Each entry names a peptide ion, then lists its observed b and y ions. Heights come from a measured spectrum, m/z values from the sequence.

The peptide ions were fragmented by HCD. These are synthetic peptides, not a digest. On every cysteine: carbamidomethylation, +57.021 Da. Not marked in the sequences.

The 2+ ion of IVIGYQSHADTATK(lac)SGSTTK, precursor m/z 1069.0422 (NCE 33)
#1 213.160 90 b2
#2 248.160 37 y2
#3 349.208 22 y3
#4 383.265 30 b4
#5 436.240 36 y4
#6 493.262 37 y5
#7 580.294 84 y6
#8 780.410 24 y7
#9 877.913 39 y16²⁺
#10 881.457 59 y8
#11 898.478 22 b8
#12 906.424 58 y17²⁺
#13 952.495 30 y9
#14 962.966 76 y18²⁺
#15 1012.500 26 y19²⁺
#16 1053.542 54 y10
#17 1168.569 51 y11
#18 1185.590 22 b11
#19 1239.606 100 y12
#20 1376.665 74 y13
#21 1463.697 79 y14
#22 1591.756 21 y15
#23 1811.841 37 y17

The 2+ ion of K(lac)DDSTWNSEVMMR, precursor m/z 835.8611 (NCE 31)
#1 175.119 43 y1
#2 306.159 12 y2
#3 316.150 75 b2
#4 431.177 88 b3
#5 437.200 26 y3
#6 518.209 18 b4
#7 536.268 32 y4
#8 568.231 2 b9²⁺
#9 577.260 100 y9²⁺
#10 619.257 6 b5
#11 665.311 19 y5
#12 752.343 29 y6
#13 805.336 8 b6
#14 866.386 61 y7
#15 919.379 2 b7
#16 1052.465 62 y8
#17 1153.513 28 y9
#18 1240.545 11 y10
#19 1355.572 37 y11
#20 1470.599 14 y12

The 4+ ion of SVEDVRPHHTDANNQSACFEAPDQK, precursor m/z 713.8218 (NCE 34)
#1 147.113 60 y1
#2 187.108 37 b2
#3 244.129 12 y4²⁺
#4 275.171 33 y2
#5 390.198 14 y3
#6 487.251 100 y4
#7 558.288 64 y5
#8 579.786 14 b10²⁺
#9 672.818 44 b12²⁺
#10 686.347 23 b6
#11 687.331 37 y6
#12 729.840 83 b13²⁺
#13 786.861 45 b14²⁺
#14 834.399 54 y7
#15 850.890 40 b15²⁺
#16 894.406 30 b16²⁺
#17 920.458 14 b8
#18 994.430 36 y8
#19 1057.517 17 b9
#20 1065.467 38 y9
#21 1280.558 20 y11

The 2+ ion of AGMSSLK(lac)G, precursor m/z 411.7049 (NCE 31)
#1 129.066 17 b2
#2 260.106 12 b3
#3 276.155 100 y2
#4 347.138 11 b4
#5 374.189 2 b7²⁺
#6 376.186 2 y7²⁺
#7 389.239 8 y3
#8 434.170 7 b5
#9 476.271 3 y4
#10 547.254 15 b6
#11 563.304 7 y5
#12 694.344 2 y6
#13 747.371 5 b7

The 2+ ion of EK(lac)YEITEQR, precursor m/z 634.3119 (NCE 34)
#1 175.119 22 y1
#2 303.178 23 y2
#3 330.166 17 b2
#4 432.220 11 y3
#5 493.229 8 b3
#6 533.268 43 y4
#7 622.272 1 b4
#8 646.352 45 y5
#9 775.394 48 y6
#10 938.458 100 y7
#11 1093.505 1 b8
#12 1138.574 1 y8

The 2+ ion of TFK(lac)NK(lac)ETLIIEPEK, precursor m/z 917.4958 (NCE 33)
#1 147.113 16 y1
#2 249.123 8 b2
#3 276.155 9 y2
#4 373.208 100 y3
#5 449.239 21 b3
#6 502.251 25 y4
#7 563.282 6 b4
#8 615.335 22 y5
#9 728.419 15 y6
#10 763.398 8 b5
#11 841.503 9 y7
#12 942.551 19 y8
#13 1071.593 25 y9
#14 1106.573 3 b8
#15 1271.709 18 y10
#16 1385.752 21 y11
#17 1585.868 7 y12

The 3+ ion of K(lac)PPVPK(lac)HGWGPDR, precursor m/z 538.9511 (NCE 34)
#1 175.119 23 y1
#2 298.176 23 b2
#3 387.199 4 y3
#4 395.229 5 b3
#5 396.237 1 b6²⁺
#6 412.694 11 y7²⁺
#7 444.220 15 y4
#8 494.297 9 b4
#9 512.752 6 y8²⁺
#10 561.278 100 y9²⁺
#11 591.350 3 b5
#12 610.812 10 y10²⁺
#13 630.299 12 y5
#14 659.339 19 y11²⁺
#15 687.321 36 y6
#16 707.865 33 y12²⁺
#17 791.466 2 b6
#18 824.380 30 y7
#19 1024.496 6 y8
#20 1121.549 55 y9
#21 1220.617 2 y10
#22 1317.670 2 y11

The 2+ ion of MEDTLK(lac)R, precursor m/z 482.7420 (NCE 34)
#1 175.119 35 y1
#2 261.090 16 b2
#3 375.235 16 y2
#4 376.117 4 b3
#5 417.222 1 y6²⁺
#6 477.165 1 b4
#7 488.319 16 y3
#8 589.367 45 y4
#9 704.394 100 y5
#10 833.436 64 y6